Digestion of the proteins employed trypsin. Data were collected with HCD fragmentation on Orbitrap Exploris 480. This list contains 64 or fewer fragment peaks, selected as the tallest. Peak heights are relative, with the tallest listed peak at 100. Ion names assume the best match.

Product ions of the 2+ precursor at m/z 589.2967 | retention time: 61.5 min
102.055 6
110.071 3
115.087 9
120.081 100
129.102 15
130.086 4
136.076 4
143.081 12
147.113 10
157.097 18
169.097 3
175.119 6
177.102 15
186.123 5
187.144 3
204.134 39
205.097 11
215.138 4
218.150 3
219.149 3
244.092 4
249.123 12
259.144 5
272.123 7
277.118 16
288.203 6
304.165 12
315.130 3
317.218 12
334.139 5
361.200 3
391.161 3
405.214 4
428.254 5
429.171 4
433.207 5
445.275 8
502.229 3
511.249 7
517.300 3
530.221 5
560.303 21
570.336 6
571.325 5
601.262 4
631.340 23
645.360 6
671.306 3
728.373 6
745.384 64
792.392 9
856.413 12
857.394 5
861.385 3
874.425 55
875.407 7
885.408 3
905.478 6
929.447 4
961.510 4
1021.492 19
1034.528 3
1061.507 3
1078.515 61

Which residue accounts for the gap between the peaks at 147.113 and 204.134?
That is a gap of 57.021, so it matches glycine (G) (residue mass 57.021).

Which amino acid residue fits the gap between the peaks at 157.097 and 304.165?
The interval measures 147.068 and matches phenylalanine (F), residue mass 147.068.

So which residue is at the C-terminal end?
The residue is lysine (K).

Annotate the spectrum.
120.081 immonium F; 745.384 y7; 1078.515 y10; 874.425 y8; 204.134 y2; 631.340 y6; 560.303 y5; 1021.492 y9; 157.097 b2; 277.118 int. FE; 129.102 a2; 177.102 int. GF-CO; 249.123 int. FE-CO; 304.165 b3; 317.218 y3; 856.413 y8-H2O; 205.097 int. GF; 147.113 y1; 445.275 y4; 511.249 y9++; 102.055 immonium E; 857.394 y8-NH3; 433.207 b4; 530.221 b5-NH3; 186.123 y2-H2O; 428.254 y4-NH3; 334.139 int. GFE; 405.214 a4; 244.092 int. EN; 130.086 y1-NH3; 601.262 b6-NH3; 429.171 int. NADQ; 315.130 int. ENA; 391.161 int. FEN

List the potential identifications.
VGFENADQIGK
P(correct): 0.99
Lower-ranked matches: nothing close
Probable second peptide in the scan: AAELM[+15.9949]QADLAK, 2+, precursor 588.80. Ions: 143.081 b2; 218.150 y2; 272.123 b3; 517.300 y5; 645.360 y6; 792.392 y7; 905.478 y8